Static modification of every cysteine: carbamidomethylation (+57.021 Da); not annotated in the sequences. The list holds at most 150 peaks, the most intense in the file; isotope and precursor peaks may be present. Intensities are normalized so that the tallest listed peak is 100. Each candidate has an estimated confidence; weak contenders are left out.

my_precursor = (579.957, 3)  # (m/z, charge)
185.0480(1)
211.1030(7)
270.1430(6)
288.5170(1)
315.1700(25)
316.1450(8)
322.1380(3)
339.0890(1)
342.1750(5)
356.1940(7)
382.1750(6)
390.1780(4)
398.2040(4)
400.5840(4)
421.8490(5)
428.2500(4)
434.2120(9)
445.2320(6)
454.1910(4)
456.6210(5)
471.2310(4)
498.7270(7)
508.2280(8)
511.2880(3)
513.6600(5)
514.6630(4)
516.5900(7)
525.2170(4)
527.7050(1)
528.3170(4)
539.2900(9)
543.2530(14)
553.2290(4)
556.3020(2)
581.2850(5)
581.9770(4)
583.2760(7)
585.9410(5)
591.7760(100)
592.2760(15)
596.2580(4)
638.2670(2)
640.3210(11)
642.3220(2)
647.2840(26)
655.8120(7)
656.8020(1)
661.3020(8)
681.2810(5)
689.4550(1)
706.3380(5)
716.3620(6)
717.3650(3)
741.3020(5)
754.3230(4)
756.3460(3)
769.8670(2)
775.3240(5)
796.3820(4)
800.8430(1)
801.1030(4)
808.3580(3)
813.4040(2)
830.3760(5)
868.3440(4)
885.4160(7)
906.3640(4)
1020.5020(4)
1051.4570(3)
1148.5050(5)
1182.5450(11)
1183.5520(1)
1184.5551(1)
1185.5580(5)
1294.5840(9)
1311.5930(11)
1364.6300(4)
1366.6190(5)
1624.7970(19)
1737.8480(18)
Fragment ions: [(591.7760, "y11²⁺"), (647.2840, "y12-NH3²⁺"), (315.1700, "b3"), (1624.7970, "y15"), (1737.8480, "parent"), (592.2760, "y11²⁺ isotope"), (543.2530, "y10²⁺"), (1182.5450, "y11"), (640.3210, "y5"), (539.2900, "b5-NH3"), (434.2120, "y8-H2O²⁺"), (356.1940, "internal-NLQ"), (498.7270, "y9-H2O²⁺"), (885.4160, "y8"), (583.2760, "y11-NH3²⁺"), (655.8120, "y12²⁺"), (796.3820, "b15²⁺"), (528.3170, "a5"), (428.2500, "b4"), (556.3020, "b5"), (1183.5520, "y11 isotope"), (1184.5551, "y11 2nd isotope")]
Candidates:
1. LSNLQPAEGSTHNQNK, probability 0.99
Theoretical neutral mass: 1736.8442 Da
Explained intensity: 55%
Protein match: Large ribosomal subunit protein uL15 (rplO, A5FN02)
Position in protein: 3-18
Neutral mass: 1736.849 Da
Peptide ends: one end was not made by the enzyme

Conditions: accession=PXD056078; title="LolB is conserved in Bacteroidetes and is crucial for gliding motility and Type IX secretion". Taxon: Flavobacterium johnsoniae. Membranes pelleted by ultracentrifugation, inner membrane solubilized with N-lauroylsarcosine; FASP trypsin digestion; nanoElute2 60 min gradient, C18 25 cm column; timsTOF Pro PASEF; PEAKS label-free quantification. The digestion used trypsin. Which instrument? timsTOF Pro.